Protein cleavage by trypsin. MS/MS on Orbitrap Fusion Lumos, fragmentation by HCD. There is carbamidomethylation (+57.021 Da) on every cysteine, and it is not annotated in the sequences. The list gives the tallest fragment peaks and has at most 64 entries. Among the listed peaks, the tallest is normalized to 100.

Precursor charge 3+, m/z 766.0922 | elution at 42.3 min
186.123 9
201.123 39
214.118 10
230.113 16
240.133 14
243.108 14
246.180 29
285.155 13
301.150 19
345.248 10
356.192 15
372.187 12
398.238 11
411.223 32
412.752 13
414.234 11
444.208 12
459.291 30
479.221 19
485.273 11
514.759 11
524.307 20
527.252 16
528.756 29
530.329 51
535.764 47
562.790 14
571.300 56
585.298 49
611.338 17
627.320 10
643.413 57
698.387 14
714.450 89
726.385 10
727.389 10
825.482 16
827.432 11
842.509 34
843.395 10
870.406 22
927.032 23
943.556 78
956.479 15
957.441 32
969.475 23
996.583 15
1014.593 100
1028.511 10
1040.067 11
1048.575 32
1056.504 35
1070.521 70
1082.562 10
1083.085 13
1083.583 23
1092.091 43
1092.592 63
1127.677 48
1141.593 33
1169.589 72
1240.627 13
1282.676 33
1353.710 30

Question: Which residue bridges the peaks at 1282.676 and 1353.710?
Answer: Observed 71.034, residue mass 71.037, matched to alanine (A).

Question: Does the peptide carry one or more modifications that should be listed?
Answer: No, none to report.

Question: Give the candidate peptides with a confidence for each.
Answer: ISGADIRDQNVLATQAIANVVK
Estimated confidence: 0.99

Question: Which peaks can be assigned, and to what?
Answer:
186.123	internal-NV-CO
201.123	b2
214.118	internal-NV
230.113	internal-TQ
240.133	b3-H2O
243.108	internal-QN
246.180	y2
285.155	internal-ANV
301.150	internal-ATQ
345.248	y3
372.187	internal-ATQA
398.238	internal-NVLA
414.234	internal-LATQ
444.208	b5
459.291	y4
527.252	b10-NH3^2+
530.329	y5
535.764	b10^2+
585.298	b11^2+
643.413	y6
714.450	y7
825.482	y8-NH3
827.432	b16^2+
842.509	y8
927.032	y17^2+
943.556	y9
956.479	b9
996.583	y10-H2O
1014.593	y10
1040.067	y20-NH3^2+
1048.575	y20^2+
1070.521	b10
1083.085	y21-H2O^2+
1083.583	y21-NH3^2+
1092.091	y21^2+
1092.592	y21^2+ isotope
1127.677	y11
1141.593	a11
1169.589	b11
1282.676	b12
1353.710	b13

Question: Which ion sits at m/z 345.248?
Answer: m/z 345.248, ion y3, the last 3 residues (VVK), charge 1+.